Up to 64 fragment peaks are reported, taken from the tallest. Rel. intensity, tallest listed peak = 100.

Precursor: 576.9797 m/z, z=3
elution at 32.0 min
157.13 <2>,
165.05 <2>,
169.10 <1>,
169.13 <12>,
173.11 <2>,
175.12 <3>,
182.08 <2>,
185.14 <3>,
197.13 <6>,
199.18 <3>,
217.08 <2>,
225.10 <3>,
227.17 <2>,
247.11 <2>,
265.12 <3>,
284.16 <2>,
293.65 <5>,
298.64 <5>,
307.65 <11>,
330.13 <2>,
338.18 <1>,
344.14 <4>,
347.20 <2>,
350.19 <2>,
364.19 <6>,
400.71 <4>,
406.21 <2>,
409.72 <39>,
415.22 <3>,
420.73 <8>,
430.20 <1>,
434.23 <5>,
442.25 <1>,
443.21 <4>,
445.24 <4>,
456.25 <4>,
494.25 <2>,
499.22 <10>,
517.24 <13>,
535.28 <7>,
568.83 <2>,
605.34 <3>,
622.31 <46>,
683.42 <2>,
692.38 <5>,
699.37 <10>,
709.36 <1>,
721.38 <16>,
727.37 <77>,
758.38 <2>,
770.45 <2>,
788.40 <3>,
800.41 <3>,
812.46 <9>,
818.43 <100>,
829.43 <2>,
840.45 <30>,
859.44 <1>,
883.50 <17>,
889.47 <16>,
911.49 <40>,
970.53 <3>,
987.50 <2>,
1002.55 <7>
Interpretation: RGSESPLLAPVSTSATR
Confidence in the match: 99%
Calculated monoisotopic mass: 1727.9166 Da | Matched intensity: 87% | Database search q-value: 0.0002 | Precursor neutral mass: 1727.917 Da
Ion assignments: 818.43 y8, 727.37 b7, 622.31 y6, 911.49 b9, 409.72 y8^2, 840.45 b8, 883.50 a9, 889.47 y9, 721.38 y7, 517.24 b5, 169.13 int(PV-28), 307.65 b6^2, 699.37 a7, 499.22 b5-18, 812.46 a8, 420.73 b8^2, 535.28 y5, 1002.55 y10, 197.13 int(PV), 364.19 b7^2, 298.64 b6-18^2, 434.23 y4, 400.71 y8-18^2, 445.24 y9^2, 456.25 b9^2, 175.12 y1, 199.18 int(LL-28), 284.16 int(PVS), 217.08 int(SE), 347.20 y3, 227.17 int(LL), 169.10 int(AP), 430.20 b4, 709.36 b7-18

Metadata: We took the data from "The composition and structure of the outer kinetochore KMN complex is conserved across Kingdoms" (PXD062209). Biological source: Arabidopsis thaliana. Experimental condition: material: cell suspension culture; extract: GSrhino affinity purification, on-bead digest. Cleaved with trypsin. Analysis was carried out on Q Exactive.